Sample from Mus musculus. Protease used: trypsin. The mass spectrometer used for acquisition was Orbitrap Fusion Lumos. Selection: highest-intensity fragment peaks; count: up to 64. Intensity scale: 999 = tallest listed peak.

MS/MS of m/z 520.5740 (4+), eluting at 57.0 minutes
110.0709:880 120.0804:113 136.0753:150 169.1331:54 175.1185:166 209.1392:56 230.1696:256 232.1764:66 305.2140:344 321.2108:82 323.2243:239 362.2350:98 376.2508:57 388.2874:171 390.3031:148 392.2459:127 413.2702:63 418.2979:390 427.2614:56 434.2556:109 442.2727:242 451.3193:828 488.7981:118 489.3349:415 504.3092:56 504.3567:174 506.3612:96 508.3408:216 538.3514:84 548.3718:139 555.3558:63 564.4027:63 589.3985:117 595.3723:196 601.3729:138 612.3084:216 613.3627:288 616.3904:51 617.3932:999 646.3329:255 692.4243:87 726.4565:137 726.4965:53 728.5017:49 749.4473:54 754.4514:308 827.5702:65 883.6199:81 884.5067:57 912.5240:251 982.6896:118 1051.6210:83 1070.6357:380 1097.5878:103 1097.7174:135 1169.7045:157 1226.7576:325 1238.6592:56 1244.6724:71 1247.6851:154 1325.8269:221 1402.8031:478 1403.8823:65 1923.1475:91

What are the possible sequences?
[TMTpro]-IAQHVEDVK[TMTpro]K[TMTpro] (99%)

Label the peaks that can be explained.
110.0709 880 imm H
120.0804 113 unknown
136.0753 150 unknown
169.1331 54 unknown
175.1185 166 unknown
209.1392 56 unknown
230.1696 256 unknown
232.1764 66 unknown
305.2140 344 whole tag
321.2108 82 unknown
323.2243 239 unknown
362.2350 98 unknown
376.2508 57 unknown
388.2874 171 unknown
390.3031 148 a(1)
392.2459 127 unknown
413.2702 63 unknown
418.2979 390 b(1)
427.2614 56 b(5)++
434.2556 109 unknown
442.2727 242 unknown
451.3193 828 y(1)
488.7981 118 unknown
489.3349 415 b(2)
504.3092 56 unknown
504.3567 174 unknown
506.3612 96 unknown
508.3408 216 unknown
538.3514 84 unknown
548.3718 139 unknown
555.3558 63 unknown
564.4027 63 unknown
589.3985 117 a(3)
595.3723 196 unknown
601.3729 138 unknown
612.3084 216 unknown
613.3627 288 unknown
616.3904 51 unknown
617.3932 999 b(3)
646.3329 255 unknown
692.4243 87 unknown
726.4565 137 a(4)
726.4965 53 unknown
728.5017 49 unknown
749.4473 54 unknown
754.4514 308 b(4)
827.5702 65 unknown
883.6199 81 y(2)
884.5067 57 unknown
912.5240 251 unknown
982.6896 118 y(3)
1051.6210 83 unknown
1070.6357 380 unknown
1097.5878 103 b(7)
1097.7174 135 y(4)
1169.7045 157 unknown
1226.7576 325 y(5)
1238.6592 56 unknown
1244.6724 71 unknown
1247.6851 154 unknown
1325.8269 221 y(6)
1402.8031 478 unknown
1403.8823 65 unknown
1923.1475 91 unknown

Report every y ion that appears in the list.
y1, y2, y3, y4, y5 and y6.

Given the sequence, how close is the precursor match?
A theoretical m/z of 520.5740 puts the error at 0.0 ppm.